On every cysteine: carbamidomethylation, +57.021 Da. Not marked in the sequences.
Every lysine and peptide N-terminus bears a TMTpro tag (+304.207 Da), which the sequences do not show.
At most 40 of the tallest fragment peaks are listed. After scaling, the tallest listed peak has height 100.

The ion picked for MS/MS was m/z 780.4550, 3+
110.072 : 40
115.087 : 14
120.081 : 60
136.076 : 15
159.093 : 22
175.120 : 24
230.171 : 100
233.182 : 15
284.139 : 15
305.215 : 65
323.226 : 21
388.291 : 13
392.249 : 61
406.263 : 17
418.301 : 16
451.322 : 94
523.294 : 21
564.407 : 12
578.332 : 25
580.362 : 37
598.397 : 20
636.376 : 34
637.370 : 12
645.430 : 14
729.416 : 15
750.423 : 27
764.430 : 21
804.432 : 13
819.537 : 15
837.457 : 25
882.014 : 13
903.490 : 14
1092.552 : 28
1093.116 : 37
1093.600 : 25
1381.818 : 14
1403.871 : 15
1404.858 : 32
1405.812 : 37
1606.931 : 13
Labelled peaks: immonium F at 120.081, immonium W at 159.093, cleaved tag at 305.215, b1 at 392.249, y1 at 451.322, y2 at 564.407, b2 at 578.332, b4 at 804.432, y5 at 819.537, b5 at 903.490
Leading candidate: SWPEVFSNLRPSALK
Conf.: very strong, 99%
Formula: C96[13C]14H173N23[15N]4O28; Mass error: +5.9 ppm; Matched intensity: 34%; Backbone bonds with an ion: 7 of 14; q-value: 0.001; Protein's organism: Mus musculus; Precursor neutral mass: 2338.343 Da

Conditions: Sampled organism(s): Mus musculus. The sample: material: medial prefrontal cortex. Cleaved with trypsin. Instrument: Orbitrap Fusion Lumos.